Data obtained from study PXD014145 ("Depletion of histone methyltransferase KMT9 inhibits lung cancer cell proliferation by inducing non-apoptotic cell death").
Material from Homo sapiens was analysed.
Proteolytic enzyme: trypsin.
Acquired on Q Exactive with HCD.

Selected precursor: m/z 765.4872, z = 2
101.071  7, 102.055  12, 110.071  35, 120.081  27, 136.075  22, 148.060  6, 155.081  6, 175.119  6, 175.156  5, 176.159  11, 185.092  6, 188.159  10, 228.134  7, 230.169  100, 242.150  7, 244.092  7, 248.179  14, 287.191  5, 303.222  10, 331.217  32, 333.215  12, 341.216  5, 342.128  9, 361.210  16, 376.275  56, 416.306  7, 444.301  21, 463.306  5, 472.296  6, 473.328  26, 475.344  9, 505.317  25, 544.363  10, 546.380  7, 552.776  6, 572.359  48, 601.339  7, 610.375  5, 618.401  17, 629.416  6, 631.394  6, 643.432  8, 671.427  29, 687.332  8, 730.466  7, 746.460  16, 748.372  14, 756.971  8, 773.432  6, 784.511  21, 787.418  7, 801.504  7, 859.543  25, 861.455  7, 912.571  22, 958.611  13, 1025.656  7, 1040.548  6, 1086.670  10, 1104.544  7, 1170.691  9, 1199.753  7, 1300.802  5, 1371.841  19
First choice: (tmt)-TIQVLQIEK(tmt)
Confidence: 99%
Next best: none in contention
Formula: C64[13C]8H126N14[15N]2O19; Calculated monoisotopic mass: 1528.9594 Da; Matched intensity: 58%; Backbone bonds with an ion: 8 of 8; Protein: Thyroid receptor-interacting protein 11 (TRIP11, Q15643); Location: 293-301; Order not shown by the fragments: none
Identified fragments: 230.169: tag ion | 376.275: y1 | 572.359: b3 | 331.217: b1 | 671.427: b4 | 859.543: y5 | 505.317: y2 | 912.571: b6 | 444.301: b2 | 784.511: b5 | 618.401: y3 | 746.460: y4 | 958.611: y6 | 102.055: Imm-E | 303.222: a1 | 544.363: a3 | 1086.670: y7 | 643.432: a4 | 756.971: prec-NH3++ | 228.134: QV internal | 416.306: a2 | 242.150: IQ internal | 1199.753: y8 | 101.071: Imm-Q | 1025.656: b7 | 341.216: IQV internal